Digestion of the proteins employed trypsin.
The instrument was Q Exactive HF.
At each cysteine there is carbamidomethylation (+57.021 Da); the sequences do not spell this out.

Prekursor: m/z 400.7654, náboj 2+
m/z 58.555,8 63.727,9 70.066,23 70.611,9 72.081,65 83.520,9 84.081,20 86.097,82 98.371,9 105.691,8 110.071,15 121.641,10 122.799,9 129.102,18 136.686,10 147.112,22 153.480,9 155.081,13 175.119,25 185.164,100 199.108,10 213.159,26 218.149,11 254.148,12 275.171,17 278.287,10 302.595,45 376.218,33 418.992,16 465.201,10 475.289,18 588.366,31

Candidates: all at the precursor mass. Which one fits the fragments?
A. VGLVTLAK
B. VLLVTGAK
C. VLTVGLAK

B, peptide VLLVTGAK. How many b and y ions does each candidate match? 2 for A, 7 for B and 4 for C.

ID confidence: 0.99
Explained peaks:
* 147.112 = y1 +K
* 218.149 = y2 +A
* 275.171 = y3 +G
* 376.218 = y4 +T
* 475.289 = y5 +V
* 588.366 = y6 +L
* 213.159 = b2 +VL
* 129.102 = y1-H2O
* 185.164 = a2
* 72.081 = V immonium
* 84.081 = K-NH3 immonium
* 86.097 = L/I immonium